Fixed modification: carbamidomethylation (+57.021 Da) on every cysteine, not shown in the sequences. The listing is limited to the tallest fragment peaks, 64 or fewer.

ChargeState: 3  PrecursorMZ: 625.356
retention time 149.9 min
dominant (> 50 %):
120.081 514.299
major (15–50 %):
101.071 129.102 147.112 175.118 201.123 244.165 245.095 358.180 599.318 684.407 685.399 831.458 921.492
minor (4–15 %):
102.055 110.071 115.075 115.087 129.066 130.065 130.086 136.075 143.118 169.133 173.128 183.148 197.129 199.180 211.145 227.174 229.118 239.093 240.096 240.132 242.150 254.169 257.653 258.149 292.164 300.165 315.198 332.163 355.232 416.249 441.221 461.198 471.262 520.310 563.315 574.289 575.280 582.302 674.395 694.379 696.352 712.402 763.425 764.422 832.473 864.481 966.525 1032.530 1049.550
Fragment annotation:
- y1, 147.112
- y2, 244.165
- y3, 315.198
- y4, 416.249
- y5, 563.315
- y7, 763.425
- y8, 864.481
- y9, 921.492
- y10, 1049.550
- b2, 242.150
- b3, 355.232
- b5, 599.318
- b6, 712.402
- y1-H2O, 129.102
- y1-NH3, 130.086
- y10-NH3, 1032.530
- b5-NH3, 582.302
- b6-H2O, 694.379
- a1, 101.071
- a6, 684.407
- int. LPM[Oxidation], 358.180
- int. LLPM[Oxidation], 471.262
- Imm-F, 120.081
Best candidate: QLLPM[Oxidation]LLQGTSIFTAPK
Estimated probability: 99%
Alternatives: nothing close
Monoisotopic mass: 1873.0383 Da
Matched intensity: 50%
Source protein: Helicase MOV-10 (MOV10, Q9HCE1)
Protein positions: 302-318
Taxon: Homo sapiens
Observed mass: 1873.046 Da
Order not fixed by the main ion series: Q1-L2, P4-M5, S11-I12

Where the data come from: The biological material was derived from Homo sapiens. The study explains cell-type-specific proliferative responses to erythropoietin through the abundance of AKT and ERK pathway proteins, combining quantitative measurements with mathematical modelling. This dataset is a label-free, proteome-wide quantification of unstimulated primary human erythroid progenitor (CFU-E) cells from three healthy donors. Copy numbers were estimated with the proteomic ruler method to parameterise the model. The protein sample was treated with trypsin for digestion. Precursors were fragmented using HCD.